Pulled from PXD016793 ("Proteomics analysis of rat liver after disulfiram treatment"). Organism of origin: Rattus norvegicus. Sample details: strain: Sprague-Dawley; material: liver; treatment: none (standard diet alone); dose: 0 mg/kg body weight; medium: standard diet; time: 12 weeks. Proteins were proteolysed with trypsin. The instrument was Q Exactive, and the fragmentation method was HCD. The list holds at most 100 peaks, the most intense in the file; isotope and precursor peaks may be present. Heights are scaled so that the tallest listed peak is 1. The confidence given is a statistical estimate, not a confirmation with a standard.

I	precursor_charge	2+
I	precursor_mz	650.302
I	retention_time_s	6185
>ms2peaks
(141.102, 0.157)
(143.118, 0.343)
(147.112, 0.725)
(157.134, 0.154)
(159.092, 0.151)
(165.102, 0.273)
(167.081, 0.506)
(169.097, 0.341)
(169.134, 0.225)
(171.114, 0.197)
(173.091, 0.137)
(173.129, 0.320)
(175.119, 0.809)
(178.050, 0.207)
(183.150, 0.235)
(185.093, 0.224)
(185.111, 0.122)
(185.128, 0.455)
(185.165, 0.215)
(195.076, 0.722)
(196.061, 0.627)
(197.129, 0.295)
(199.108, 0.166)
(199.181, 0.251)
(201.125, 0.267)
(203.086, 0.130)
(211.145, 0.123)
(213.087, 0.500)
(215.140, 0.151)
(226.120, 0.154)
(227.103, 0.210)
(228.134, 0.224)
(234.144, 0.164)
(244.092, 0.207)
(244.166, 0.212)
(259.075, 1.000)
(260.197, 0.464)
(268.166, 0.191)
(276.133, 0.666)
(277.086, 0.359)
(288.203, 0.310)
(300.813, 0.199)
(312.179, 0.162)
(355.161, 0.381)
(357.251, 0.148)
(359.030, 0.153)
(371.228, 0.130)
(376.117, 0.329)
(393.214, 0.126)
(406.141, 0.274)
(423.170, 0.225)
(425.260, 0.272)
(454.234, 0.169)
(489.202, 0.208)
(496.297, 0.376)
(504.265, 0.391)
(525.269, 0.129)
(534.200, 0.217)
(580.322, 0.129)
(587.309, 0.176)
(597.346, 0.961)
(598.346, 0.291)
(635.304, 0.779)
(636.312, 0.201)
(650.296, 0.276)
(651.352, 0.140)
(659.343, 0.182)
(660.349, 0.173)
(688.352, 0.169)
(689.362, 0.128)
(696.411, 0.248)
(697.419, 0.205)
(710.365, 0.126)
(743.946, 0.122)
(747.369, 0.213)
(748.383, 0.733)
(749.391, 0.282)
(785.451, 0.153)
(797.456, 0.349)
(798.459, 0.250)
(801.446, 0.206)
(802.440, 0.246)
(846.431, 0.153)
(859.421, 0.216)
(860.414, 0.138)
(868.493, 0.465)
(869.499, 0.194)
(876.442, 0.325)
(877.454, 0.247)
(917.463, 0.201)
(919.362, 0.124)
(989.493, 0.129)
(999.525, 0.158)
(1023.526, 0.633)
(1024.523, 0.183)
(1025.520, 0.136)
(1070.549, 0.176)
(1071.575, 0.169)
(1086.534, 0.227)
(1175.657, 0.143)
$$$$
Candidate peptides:
1) EM[+15.9949]FQIMDEIK - 99%
Mods: oxidation on M2
Theoretical neutral mass: 1298.5887 Da
Protein: Alanine--glyoxylate aminotransferase (Agxt, P09139)
Position in protein: 74-83
Organism: Rattus norvegicus
Observed mass: 1298.589 Da
Stretches of unproven order: E1-M2, D7-E8
Matched peaks: 147.112 y(1), 260.197 y(2), 504.265 y(4), 635.304 y(5), 748.383 y(6), 876.442 y(7), 1023.526 y(8), 277.086 b(2), 371.228 y(3)-H2O, 859.421 y(7)-NH3, 213.087 b(2)-CH4SO, 259.075 b(2)-H2O, 406.141 b(3)-H2O, 534.200 b(4)-H2O, 650.296 parent++, 376.117 internal MDE, 423.170 internal M[+15.9949]FQ, 489.202 internal IMDE, 636.312 y(5) isotope, 749.391 y(6) isotope, 1024.523 y(8) isotope, 1025.520 y(8) 2nd isotope